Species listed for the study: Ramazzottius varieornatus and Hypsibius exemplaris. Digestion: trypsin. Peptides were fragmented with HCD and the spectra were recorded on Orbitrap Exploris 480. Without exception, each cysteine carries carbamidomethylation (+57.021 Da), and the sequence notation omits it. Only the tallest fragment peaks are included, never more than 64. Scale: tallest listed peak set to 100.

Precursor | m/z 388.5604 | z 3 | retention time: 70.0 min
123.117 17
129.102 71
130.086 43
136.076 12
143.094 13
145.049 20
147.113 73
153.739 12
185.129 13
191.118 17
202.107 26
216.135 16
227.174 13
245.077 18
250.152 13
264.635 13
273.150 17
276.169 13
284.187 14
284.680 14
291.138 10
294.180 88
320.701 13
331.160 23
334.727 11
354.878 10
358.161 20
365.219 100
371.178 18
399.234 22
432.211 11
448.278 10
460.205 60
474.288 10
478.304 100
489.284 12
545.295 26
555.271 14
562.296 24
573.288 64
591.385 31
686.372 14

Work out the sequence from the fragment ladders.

Precursor at m/z 388.5604 and 3+, hence neutral mass 1162.659 Da.

With water plus a proton (19.018) as the starting point, the y ladder from the C-terminus reads:
y1 147.113: +128.095 = K
y2 294.180: +147.067 = F
y3 365.219: +71.039 = A
y4 478.304: +113.085 = L/I
y5 591.385: +113.081 = L/I
Last y ion to whole peptide (MH+): 572.28 = a stretch that the mass alone does not identify

b ions, from the N-terminus, starting at a proton (1.007):
b2 216.135: +215.128 = a gap, perhaps K + S
b3 331.160: +115.025 = D
b4 460.205: +129.045 = E
b5 573.288: +113.083 = L/I
b6 686.372: +113.084 = L/I

Partial sequence: (215.128 Da)DELLLAFK. Any L could be I.

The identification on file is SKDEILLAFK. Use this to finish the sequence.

The gap of 215.128 is SK, calculated 215.127.
Whole peptide: calculated 1162.660 Da, measured 1162.659.

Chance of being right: 99%
Annotated peaks: 147.113 is y1 | 294.180 is y2 | 365.219 is y3 | 478.304 is y4 | 591.385 is y5 | 216.135 is b2 | 331.160 is b3 | 460.205 is b4 | 573.288 is b5 | 686.372 is b6 | 129.102 is y1-H2O | 130.086 is y1-NH3 | 276.169 is y2-H2O | 555.271 is b5-H2O | 432.211 is a4 | 545.295 is a5 | 185.129 is internal LA | 227.174 is internal IL | 245.077 is internal DE | 358.161 is internal DEI